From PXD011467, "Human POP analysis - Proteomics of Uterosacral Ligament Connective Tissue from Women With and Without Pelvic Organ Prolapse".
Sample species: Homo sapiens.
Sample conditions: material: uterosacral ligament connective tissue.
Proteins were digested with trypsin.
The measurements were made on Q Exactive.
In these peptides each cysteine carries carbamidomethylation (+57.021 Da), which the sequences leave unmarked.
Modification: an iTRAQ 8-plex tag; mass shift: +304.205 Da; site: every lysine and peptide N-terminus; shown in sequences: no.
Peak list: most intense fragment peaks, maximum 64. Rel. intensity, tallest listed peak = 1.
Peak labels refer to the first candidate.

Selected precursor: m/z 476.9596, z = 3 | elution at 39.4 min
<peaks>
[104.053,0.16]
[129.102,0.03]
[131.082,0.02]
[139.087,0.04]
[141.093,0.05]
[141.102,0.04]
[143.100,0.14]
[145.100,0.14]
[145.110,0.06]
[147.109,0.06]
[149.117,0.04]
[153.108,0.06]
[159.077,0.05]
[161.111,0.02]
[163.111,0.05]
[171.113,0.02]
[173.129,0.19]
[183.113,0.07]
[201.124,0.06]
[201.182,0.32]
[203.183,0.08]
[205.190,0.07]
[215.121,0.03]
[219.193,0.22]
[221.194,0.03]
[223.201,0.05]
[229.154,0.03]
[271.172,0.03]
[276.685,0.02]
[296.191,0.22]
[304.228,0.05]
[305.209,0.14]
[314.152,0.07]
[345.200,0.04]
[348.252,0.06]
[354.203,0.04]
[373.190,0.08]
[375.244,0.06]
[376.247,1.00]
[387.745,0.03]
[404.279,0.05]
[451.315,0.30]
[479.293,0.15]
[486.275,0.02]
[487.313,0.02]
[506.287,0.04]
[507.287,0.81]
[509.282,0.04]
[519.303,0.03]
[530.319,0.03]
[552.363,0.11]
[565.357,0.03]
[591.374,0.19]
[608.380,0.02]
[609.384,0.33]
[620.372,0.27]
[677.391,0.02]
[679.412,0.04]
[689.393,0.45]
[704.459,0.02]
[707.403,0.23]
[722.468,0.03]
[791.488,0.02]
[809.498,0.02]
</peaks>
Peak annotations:
451.315,y1+
552.363,y2+
276.685,y2++
609.384,y3+
722.468,y4+
809.498,y5+
376.247,b1+
507.287,b2+
620.372,b3+
707.403,b4+
591.374,y3-H2O+
296.191,y3-H2O++
704.459,y4-H2O+
791.488,y5-H2O+
689.393,b4-H2O+
348.252,a1+
479.293,a2+
679.412,a4+
131.082,int. GT-CO
159.077,int. GT
171.113,int. LG
173.129,int. LS-CO
183.113,int. LS-H2O
201.124,int. LS
104.053,immonium M
305.209,whole tag
Assignment: AMLSLGTK
Estimated confidence: 99%
Modifications: only the fixed ones
Monoisotopic mass: 1427.8631 Da
Error: -4.3 ppm
Cleavages seen: 7 of 7
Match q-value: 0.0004
Observed mass: 1427.857 Da